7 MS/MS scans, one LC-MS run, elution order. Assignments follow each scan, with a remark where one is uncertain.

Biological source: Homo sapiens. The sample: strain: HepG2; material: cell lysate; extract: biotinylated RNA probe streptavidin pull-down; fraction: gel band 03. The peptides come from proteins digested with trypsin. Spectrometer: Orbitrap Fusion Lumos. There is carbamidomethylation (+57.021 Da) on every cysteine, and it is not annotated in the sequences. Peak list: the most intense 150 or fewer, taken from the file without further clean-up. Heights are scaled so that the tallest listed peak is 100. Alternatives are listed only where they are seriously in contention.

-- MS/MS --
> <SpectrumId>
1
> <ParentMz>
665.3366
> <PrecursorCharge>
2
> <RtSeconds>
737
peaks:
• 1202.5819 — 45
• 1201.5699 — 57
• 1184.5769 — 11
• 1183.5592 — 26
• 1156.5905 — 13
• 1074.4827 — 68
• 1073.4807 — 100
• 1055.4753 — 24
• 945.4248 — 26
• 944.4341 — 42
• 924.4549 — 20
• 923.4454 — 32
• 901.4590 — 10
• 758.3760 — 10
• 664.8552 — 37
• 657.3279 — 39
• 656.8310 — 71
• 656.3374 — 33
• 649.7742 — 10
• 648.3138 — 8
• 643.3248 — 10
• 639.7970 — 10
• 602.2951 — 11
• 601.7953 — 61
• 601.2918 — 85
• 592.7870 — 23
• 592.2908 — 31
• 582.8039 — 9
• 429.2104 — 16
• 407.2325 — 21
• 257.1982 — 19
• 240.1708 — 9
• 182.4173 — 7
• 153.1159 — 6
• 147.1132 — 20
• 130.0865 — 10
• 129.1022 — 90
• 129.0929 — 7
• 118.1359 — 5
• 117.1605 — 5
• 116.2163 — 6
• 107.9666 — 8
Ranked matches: {"KKEGETVEPYK, carrying a sodium ion in place of a proton (+21.982 Da) at an undetermined site": 0.90}
Protein match: ATP-dependent RNA helicase A (DHX9, Q08211)
Fragment annotation: 129.10 y1-H2O, 130.09 y1-NH3, 147.11 y1, 240.17 b2-NH3, 257.20 b2, 407.23 y3, 592.29 b10(2+), 592.79 b10(2+) M+1, 601.29 y10(2+), 601.80 y10(2+) M+1, 602.30 y10(2+) M+2, 656.34 prec-H2O(2+), 656.83 prec-NH3(2+), 657.33 prec-NH3(2+) M+1, 758.38 y6, 923.45 b8, 924.45 b8 M+1, 944.43 y8, 1055.48 y9-H2O, 1073.48 y9, 1074.48 y9 M+1, 1183.56 b10, 1201.57 y10, 1202.58 y10 M+1

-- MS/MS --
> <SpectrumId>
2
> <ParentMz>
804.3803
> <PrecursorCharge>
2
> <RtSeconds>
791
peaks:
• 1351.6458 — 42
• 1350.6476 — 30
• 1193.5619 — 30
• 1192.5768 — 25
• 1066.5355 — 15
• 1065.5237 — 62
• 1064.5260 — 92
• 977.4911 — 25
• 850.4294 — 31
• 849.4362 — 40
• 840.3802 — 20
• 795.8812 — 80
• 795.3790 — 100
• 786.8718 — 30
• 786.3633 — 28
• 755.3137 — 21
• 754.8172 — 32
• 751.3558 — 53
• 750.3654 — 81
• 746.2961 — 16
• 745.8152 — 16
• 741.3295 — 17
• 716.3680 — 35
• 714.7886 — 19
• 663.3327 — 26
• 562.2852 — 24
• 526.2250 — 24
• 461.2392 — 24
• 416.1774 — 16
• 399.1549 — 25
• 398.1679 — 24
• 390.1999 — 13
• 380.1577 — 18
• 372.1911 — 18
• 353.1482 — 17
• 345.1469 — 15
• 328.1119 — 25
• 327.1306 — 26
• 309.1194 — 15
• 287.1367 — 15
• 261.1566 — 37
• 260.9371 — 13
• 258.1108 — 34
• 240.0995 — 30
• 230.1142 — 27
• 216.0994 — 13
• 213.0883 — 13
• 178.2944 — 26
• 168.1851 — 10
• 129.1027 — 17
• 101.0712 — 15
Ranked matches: {"QQ[Deamidated]SAQSQVSTTAENK": 0.75, "Q[Deamidated]QSAQSQVSTTAENK": 0.25}
The fragments leave the site open.
Protein match: RNA cytidine acetyltransferase (NAT10, Q9H0A0)
Fragment annotation, assuming the first: 101.07 a1, 129.10 y1-H2O, 216.10 int(QS), 230.11 a2, 240.10 b2-H2O, 258.11 b2, 261.16 y2, 287.14 int(SAQ), 327.13 b3-H2O, 328.11 b3-NH3, 345.15 b3, 372.19 y3-H2O, 390.20 y3, 398.17 b4-H2O, 399.15 b4-NH3, 416.18 b4, 461.24 y4, 526.23 b5-H2O, 562.29 y5, 663.33 y6, 741.33 b7-H2O, 750.37 y7, 795.38 prec-H2O(2+), 795.88 prec-H2O(2+) M+1, 840.38 b8-H2O, 849.44 y8, 977.49 y9, 1064.53 y10, 1065.52 y10 M+1, 1066.54 y10 M+2, 1192.58 y11, 1350.65 y13, 1351.65 y13 M+1

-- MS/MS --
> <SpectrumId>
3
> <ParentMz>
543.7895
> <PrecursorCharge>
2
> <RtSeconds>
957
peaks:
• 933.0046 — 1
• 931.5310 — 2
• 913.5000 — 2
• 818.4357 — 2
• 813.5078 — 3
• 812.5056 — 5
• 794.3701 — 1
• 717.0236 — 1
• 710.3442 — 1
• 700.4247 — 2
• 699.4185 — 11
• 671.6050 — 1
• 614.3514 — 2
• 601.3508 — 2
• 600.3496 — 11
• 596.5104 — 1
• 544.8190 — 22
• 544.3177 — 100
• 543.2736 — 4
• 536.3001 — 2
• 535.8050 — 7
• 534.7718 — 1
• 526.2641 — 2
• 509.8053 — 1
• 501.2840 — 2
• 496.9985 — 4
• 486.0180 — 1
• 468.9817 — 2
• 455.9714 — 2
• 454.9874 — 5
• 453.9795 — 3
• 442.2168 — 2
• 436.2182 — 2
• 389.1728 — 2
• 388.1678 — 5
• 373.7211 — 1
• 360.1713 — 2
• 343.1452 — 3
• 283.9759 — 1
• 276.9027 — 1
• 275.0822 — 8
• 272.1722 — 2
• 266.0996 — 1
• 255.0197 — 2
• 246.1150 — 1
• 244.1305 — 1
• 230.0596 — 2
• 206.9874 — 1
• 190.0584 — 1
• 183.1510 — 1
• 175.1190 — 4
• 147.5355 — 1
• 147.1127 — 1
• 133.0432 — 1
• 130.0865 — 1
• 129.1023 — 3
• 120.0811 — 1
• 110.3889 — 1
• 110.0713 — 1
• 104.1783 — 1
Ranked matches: {"CNIVVTQPR": 0.99}
Elemental formula: C45H79N15O14S | Precursor mass error: -0.7 ppm | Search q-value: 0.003 | Protein match: ATP-dependent RNA helicase A (DHX9, Q08211) | Residues the ladder does not order: C1-N2, T6-Q7
Fragment annotation: 133.04 a1, 175.12 y1, 272.17 y2, 275.08 b2, 360.17 a3, 388.17 b3, 389.17 b3 M+1, 501.28 y4, 600.35 y5, 601.35 y5 M+1, 699.42 y6, 700.42 y6 M+1, 812.51 y7, 813.51 y7 M+1

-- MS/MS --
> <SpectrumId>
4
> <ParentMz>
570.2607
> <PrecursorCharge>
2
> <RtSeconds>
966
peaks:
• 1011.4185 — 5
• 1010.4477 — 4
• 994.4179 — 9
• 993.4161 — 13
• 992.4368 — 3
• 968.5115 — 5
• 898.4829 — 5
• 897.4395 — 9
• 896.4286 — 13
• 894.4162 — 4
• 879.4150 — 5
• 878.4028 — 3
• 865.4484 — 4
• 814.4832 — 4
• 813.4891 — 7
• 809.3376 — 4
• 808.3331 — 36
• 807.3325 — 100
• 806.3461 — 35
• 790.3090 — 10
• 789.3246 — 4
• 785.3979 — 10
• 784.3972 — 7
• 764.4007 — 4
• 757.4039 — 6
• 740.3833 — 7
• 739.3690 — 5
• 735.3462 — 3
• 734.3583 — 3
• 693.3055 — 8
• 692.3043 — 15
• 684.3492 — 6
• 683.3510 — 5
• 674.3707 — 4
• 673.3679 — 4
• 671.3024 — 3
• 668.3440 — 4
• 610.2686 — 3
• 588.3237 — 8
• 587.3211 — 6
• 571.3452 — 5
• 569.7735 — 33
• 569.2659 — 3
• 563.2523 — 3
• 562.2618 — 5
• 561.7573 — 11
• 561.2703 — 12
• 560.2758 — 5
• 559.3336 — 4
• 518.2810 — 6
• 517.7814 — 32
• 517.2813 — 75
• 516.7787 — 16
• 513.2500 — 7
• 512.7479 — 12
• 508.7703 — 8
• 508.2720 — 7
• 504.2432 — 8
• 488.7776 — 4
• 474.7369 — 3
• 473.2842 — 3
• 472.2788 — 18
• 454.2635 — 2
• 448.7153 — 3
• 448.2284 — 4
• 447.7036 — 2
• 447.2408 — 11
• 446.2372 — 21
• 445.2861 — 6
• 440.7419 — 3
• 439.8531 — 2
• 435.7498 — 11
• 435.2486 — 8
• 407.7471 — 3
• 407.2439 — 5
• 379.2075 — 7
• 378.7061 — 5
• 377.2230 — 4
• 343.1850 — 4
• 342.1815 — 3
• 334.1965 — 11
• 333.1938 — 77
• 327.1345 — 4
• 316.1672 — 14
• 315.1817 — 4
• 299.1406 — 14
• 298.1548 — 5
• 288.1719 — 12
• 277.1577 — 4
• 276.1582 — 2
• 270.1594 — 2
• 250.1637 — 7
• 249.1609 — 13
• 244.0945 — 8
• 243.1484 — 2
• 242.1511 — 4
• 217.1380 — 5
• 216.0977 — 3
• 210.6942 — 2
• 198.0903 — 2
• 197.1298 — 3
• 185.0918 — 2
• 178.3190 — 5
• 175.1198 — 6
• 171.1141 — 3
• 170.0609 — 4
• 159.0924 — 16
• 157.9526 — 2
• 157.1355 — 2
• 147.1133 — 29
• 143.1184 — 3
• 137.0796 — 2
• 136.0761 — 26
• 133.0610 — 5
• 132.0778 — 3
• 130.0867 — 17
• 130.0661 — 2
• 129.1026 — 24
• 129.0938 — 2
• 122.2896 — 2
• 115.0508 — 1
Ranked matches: {"N[Deamidated]QYREDWK": 0.90}
Elemental formula: C50H70N14O17 | Precursor mass error: +2.2 ppm | Protein match: DNA topoisomerase 1 (TOP1, P11387) | Residues the ladder does not order: Y3-R4
Fragment annotation: 129.10 y1-H2O, 130.09 y1-NH3, 136.08 imm(Y), 137.08 imm(Y) M+1, 147.11 y1, 159.09 imm(W), 216.10 a2, 244.09 b2, 315.18 y2-H2O, 316.17 y2-NH3, 333.19 y2, 334.20 y2 M+1, 448.23 y3, 448.72 y6(2+), 504.24 y7-NH3(2+), 512.75 y7(2+), 513.25 y7(2+) M+1, 561.76 prec-NH3(2+), 562.26 prec-NH3(2+) M+1, 563.25 b4, 692.30 b5, 693.31 b5 M+1, 789.32 b6-H2O, 790.31 b6-NH3, 807.33 b6, 808.33 b6 M+1, 809.34 b6 M+2, 879.42 y6-NH3, 896.43 y6, 897.44 y6 M+1, 993.42 b7, 994.42 b7 M+1

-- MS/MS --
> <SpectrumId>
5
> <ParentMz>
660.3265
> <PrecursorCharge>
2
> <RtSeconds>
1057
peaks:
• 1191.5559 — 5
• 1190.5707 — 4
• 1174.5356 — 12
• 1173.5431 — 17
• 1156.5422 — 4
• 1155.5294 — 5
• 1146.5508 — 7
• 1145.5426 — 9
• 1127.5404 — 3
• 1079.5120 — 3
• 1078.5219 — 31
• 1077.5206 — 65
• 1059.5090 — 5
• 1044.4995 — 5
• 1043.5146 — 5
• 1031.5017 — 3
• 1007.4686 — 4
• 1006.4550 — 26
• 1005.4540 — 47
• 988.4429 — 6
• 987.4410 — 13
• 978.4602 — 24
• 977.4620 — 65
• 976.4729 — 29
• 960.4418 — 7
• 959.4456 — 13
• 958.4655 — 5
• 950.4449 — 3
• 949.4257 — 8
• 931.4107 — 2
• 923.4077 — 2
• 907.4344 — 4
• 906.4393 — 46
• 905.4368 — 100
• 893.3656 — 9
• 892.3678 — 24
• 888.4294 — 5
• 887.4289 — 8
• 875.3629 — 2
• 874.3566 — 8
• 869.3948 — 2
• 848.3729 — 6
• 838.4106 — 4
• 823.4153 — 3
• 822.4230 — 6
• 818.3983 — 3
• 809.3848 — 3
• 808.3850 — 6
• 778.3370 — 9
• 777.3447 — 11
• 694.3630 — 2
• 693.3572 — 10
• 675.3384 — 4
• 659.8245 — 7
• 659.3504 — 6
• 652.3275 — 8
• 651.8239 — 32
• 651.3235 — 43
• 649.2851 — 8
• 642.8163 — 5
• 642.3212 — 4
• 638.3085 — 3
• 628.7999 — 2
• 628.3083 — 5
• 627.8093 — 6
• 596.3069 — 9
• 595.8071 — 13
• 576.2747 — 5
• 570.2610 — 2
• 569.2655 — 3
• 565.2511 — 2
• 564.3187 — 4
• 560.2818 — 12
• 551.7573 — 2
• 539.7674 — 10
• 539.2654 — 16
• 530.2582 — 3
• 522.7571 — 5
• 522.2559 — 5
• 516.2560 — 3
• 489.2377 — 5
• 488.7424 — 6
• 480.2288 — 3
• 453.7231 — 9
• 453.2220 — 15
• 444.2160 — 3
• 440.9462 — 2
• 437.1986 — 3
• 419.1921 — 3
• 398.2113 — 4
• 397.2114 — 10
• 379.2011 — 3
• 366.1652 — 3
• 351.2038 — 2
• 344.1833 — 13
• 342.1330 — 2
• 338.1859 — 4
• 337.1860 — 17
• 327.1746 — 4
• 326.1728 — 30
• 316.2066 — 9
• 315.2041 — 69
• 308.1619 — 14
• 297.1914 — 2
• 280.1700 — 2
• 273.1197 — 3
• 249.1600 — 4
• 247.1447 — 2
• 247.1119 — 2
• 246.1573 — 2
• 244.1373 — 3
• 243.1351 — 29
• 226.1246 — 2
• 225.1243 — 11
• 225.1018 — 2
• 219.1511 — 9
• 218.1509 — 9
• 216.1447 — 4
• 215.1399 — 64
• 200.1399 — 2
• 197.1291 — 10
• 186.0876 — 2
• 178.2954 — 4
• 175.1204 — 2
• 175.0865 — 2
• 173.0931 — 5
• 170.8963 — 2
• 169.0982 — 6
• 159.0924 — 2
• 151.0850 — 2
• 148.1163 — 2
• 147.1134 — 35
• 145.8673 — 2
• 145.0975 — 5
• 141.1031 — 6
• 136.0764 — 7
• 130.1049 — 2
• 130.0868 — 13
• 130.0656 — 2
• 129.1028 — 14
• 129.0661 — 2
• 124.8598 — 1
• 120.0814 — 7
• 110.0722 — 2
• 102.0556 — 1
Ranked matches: {"ELTAPDENIPAK with a sodium ion in place of a proton (+21.982 Da) (unlocalised)": 0.90}
Protein match: DNA topoisomerase 1 (TOP1, P11387)
Fragment annotation: 102.06 a1, 129.10 y1-H2O, 130.09 y1-NH3, 130.10 y1-H2O M+1, 141.10 int(AP-CO), 145.10 int(TA-CO), 147.11 y1, 148.12 y1 M+1, 169.10 int(AP), 173.09 int(TA), 200.14 y2-H2O, 215.14 a2, 216.14 a2 M+1, 218.15 y2, 225.12 b2-H2O, 243.14 b2, 244.14 b2 M+1, 297.19 y3-H2O, 315.20 y3, 316.21 y3 M+1, 326.17 b3-H2O, 327.17 b3-H2O M+1, 344.18 b3, 397.21 b4-H2O, 398.21 b4-H2O M+1, 444.22 y8-H2O(2+), 453.22 y8(2+), 453.72 y8(2+) M+1, 480.23 y9-NH3(2+), 488.74 y9(2+), 530.26 y10-H2O(2+), 539.27 y10(2+), 539.77 y10(2+) M+1, 595.81 y11(2+), 596.31 y11(2+) M+1, 651.32 prec-H2O(2+), 651.82 prec-H2O(2+) M+1, 652.33 prec-H2O(2+) M+2, 693.36 y6, 694.36 y6 M+1, 808.39 y7, 809.38 y7 M+1, 874.36 b8-H2O, 875.36 b8-H2O M+1, 887.43 y8-H2O, 888.43 y8-H2O M+1, 892.37 b8, 893.37 b8 M+1, 905.44 y8, 906.44 y8 M+1, 907.43 y8 M+2, 958.47 y9-H2O, 959.45 y9-NH3, 960.44 y9-NH3 M+1, 976.47 y9, 977.46 a9, 978.46 a9 M+1, 987.44 b9-H2O, 988.44 b9-H2O M+1, 1005.45 b9, 1006.46 b9 M+1, 1059.51 y10-H2O, 1077.52 y10, 1078.52 y10 M+1, 1145.54 a11, 1146.55 a11 M+1, 1155.53 b11-H2O, 1156.54 b11-H2O M+1, 1173.54 b11

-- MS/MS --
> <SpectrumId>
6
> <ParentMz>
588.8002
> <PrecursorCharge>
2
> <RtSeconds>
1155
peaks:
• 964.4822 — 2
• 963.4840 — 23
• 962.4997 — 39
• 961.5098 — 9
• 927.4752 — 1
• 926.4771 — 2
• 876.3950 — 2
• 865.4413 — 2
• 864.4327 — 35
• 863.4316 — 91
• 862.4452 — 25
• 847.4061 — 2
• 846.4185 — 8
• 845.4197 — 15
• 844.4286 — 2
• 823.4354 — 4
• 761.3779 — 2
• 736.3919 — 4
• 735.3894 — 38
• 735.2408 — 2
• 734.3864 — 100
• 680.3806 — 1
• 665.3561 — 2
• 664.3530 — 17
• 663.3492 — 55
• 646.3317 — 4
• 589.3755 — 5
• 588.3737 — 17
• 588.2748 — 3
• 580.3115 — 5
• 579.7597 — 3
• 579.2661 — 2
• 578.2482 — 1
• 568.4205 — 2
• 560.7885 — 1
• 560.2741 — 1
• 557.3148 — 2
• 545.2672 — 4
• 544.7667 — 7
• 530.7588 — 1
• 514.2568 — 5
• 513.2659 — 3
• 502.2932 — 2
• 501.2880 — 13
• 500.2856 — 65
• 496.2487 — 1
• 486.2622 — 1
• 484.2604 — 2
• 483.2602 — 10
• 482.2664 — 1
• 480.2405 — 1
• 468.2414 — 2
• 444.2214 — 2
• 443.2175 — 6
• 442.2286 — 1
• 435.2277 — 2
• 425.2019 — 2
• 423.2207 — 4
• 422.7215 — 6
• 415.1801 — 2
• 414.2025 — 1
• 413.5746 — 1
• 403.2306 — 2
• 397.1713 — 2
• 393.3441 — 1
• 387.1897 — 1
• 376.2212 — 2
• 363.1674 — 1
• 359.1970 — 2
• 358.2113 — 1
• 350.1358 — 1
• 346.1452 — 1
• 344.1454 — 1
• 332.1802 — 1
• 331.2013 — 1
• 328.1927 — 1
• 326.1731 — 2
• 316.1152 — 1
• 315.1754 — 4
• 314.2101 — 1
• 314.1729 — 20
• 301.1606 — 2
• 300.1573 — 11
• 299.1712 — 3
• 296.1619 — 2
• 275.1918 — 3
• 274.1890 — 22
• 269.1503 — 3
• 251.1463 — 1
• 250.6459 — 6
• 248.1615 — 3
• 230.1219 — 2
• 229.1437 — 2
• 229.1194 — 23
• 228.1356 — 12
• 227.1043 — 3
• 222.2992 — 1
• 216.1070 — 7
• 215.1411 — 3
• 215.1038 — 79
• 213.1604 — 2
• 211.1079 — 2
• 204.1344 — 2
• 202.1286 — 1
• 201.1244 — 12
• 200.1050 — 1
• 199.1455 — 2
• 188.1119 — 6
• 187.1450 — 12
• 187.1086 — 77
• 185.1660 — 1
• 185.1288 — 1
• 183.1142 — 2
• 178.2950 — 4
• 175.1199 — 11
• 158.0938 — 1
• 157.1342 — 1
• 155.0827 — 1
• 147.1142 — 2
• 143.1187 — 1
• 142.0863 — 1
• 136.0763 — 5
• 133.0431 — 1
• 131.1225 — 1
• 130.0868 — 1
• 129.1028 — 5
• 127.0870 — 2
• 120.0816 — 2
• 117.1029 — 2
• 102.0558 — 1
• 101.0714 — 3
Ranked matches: {"DVVQ[Deamidated]AYPEVR": 0.99}
Elemental formula: C52H81N13O18 | Precursor mass error: +3.1 ppm | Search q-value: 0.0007 | Protein match: ATP-dependent RNA helicase A (DHX9, Q08211) | Residues the ladder does not order: D1-V2
Fragment annotation: 102.06 imm(E), 136.08 imm(Y), 158.09 y1-NH3, 175.12 y1, 187.11 a2, 188.11 a2 M+1, 199.15 int(VV), 201.12 int(VQ[Deamidated]-CO), 202.13 int(VQ[Deamidated]-CO) M+1, 215.10 b2, 216.11 b2 M+1, 227.10 int(PE), 229.12 int(VQ[Deamidated]), 230.12 int(VQ[Deamidated]) M+1, 274.19 y2, 275.19 y2 M+1, 296.16 b3-H2O, 300.16 int(VQ[Deamidated]A), 301.16 int(VQ[Deamidated]A) M+1, 314.17 b3, 315.18 b3 M+1, 326.17 int(PEV), 332.18 y5(2+), 403.23 y3, 425.20 b4-H2O, 443.22 b4, 444.22 b4 M+1, 483.26 y4-NH3, 484.26 y4-NH3 M+1, 486.26 a5, 500.29 y4, 501.29 y4 M+1, 502.29 y4 M+2, 514.26 b5, 663.35 y5, 664.35 y5 M+1, 665.36 y5 M+2, 734.39 y6, 735.39 y6 M+1, 736.39 y6 M+2, 845.42 y7-H2O, 846.42 y7-H2O M+1, 863.43 y7, 864.43 y7 M+1, 865.44 y7 M+2, 962.50 y8

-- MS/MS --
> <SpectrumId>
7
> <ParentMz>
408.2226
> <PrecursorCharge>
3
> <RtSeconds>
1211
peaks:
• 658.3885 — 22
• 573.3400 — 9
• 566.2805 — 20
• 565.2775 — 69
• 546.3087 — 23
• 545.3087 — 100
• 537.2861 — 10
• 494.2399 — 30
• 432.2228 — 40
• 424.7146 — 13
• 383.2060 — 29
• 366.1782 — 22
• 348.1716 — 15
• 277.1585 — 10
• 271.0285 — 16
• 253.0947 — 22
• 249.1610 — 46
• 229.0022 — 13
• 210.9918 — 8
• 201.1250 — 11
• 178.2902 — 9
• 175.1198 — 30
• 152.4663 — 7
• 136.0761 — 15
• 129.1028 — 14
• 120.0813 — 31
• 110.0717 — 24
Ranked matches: {"HDLQAILQER": 0.99}
Elemental formula: C52H87N17O17 | Precursor mass error: -0.5 ppm | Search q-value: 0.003 | Protein match: ATP-dependent RNA helicase A (DHX9, Q08211) | Residues the ladder does not order: H1-D2, Q8-E9
Fragment annotation: 110.07 imm(H), 175.12 y1, 253.09 b2, 348.17 b3-H2O, 366.18 b3, 432.22 y3, 494.24 b4, 545.31 y4, 546.31 y4 M+1, 565.28 b5, 566.28 b5 M+1, 658.39 y5